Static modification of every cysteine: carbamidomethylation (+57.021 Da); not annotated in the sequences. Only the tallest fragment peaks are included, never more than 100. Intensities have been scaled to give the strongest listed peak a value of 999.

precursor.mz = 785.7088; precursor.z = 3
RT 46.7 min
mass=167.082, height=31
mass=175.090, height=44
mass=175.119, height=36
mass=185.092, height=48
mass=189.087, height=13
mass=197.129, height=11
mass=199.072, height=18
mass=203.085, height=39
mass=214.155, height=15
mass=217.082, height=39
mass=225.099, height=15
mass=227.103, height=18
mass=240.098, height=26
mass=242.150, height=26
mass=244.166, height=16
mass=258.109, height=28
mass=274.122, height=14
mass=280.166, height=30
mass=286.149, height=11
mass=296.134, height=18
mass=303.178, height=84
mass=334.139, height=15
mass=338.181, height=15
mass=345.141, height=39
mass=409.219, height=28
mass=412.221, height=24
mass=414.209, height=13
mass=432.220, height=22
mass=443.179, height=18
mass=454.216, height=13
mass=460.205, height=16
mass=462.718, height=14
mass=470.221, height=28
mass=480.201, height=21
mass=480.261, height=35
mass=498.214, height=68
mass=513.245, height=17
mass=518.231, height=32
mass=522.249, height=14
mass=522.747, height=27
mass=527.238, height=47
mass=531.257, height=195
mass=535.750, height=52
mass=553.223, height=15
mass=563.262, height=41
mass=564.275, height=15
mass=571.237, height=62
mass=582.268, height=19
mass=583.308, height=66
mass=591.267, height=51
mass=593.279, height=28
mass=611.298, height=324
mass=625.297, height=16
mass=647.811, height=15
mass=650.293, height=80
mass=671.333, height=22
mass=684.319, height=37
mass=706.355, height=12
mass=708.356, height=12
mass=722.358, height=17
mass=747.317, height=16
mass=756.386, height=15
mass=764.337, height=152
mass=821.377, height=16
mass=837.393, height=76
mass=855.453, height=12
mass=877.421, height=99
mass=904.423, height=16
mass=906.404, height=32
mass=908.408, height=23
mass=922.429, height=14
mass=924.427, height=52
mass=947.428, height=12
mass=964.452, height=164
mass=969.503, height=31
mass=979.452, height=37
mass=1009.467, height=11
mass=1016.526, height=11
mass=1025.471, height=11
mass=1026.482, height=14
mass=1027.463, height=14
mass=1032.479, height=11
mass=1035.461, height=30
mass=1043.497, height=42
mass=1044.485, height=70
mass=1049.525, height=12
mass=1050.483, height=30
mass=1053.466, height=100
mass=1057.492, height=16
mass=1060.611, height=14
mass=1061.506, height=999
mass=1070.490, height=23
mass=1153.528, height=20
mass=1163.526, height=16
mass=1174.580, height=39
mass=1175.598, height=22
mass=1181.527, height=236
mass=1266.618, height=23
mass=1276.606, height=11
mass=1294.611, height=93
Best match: MAASHLPESEQIPSLNSMEQR
Match probability: 99%
Modifications: none; Error: +2.2 ppm; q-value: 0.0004; Measured neutral mass: 2354.105 Da; Specificity: one end was not made by the enzyme
Labelled peaks:
y1: 175.12
y2: 303.18
y3: 432.22
y4: 563.26
y5: 650.29
y6: 764.34
y7: 877.42
y8: 964.45
y9: 1061.51
y9++: 531.26
y10: 1174.58
b2: 203.09
b3: 274.12
b5: 498.21
b6: 611.30
b7: 708.36
b8: 837.39
b9: 924.43
b9++: 462.72
b10: 1053.47
b10++: 527.24
b11: 1181.53
b11++: 591.27
b12: 1294.61
b12++: 647.81
y2-NH3: 286.15
y3-H2O: 414.21
y6-NH3: 747.32
y8-NH3: 947.43
y9-H2O: 1043.50
y9-NH3: 1044.49
y9-H2O++: 522.25
y9-NH3++: 522.75
b5-H2O: 480.20
b10-H2O: 1035.46
b10-H2O++: 518.23
b11-H2O: 1163.53
b11-H2O++: 582.27
b12-H2O: 1276.61
a2: 175.09
a5: 470.22
a10: 1025.47
a11: 1153.53
a12: 1266.62
PS-H2O internal: 167.08
PS internal: 185.09
ES-CO internal: 189.09
ES-H2O internal: 199.07
QI-CO internal: 214.16
ES internal: 217.08
SH internal: 225.10
PE internal: 227.10
EQ-H2O internal: 240.10
QI internal: 242.15
EQ internal: 258.11
ASH internal: 296.13
SHL internal: 338.18
SEQ internal: 345.14
ASHL internal: 409.22
PSLN internal: 412.22
PESE internal: 443.18
PESEQ internal: 571.24
PESEQI internal: 684.32
a10 M+1: 1026.48

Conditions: Enzyme: trypsin. The peptide ions were fragmented by HCD.